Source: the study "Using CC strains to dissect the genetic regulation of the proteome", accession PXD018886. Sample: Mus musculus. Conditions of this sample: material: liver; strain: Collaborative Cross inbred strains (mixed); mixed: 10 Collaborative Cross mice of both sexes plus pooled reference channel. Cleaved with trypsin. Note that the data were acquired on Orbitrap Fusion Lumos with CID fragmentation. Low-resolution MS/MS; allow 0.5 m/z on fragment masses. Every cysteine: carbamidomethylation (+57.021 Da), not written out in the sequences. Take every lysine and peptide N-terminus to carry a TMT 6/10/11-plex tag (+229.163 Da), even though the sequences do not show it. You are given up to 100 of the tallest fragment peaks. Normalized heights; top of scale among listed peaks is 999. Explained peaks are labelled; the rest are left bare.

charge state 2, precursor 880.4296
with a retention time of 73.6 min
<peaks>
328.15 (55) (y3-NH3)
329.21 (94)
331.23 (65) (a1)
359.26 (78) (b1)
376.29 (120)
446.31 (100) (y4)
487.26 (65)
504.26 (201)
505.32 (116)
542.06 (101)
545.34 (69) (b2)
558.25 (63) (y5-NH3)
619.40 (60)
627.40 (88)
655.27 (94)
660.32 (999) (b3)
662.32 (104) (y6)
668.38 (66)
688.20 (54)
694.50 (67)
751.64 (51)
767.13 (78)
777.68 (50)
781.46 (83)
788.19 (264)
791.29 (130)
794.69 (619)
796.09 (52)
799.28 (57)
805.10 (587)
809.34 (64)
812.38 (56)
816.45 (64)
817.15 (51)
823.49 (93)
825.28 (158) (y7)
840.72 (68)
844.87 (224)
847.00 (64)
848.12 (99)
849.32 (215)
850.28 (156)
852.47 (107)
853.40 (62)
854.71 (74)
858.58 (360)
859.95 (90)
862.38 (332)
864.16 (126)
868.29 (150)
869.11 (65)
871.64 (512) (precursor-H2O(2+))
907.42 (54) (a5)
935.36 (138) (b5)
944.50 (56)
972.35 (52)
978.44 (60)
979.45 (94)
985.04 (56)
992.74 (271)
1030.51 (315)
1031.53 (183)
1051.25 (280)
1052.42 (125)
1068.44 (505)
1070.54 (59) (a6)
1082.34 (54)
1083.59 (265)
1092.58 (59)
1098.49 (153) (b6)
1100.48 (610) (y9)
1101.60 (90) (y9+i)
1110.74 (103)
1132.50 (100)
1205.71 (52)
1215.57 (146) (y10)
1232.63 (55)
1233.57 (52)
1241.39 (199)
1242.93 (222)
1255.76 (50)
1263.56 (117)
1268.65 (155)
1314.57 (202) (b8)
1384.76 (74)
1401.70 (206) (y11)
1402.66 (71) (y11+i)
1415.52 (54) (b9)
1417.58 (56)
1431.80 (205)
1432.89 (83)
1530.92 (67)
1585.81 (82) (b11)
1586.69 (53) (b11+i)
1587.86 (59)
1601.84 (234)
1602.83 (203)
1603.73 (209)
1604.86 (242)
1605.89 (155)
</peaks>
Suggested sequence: EWDQFYSETLGR
Certainty: 99%
Modified residues: only the fixed ones
Elemental formula: C77[13C]4H115N18[15N]O25
Error: +1.7 ppm
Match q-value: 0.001
Taxon: Mus musculus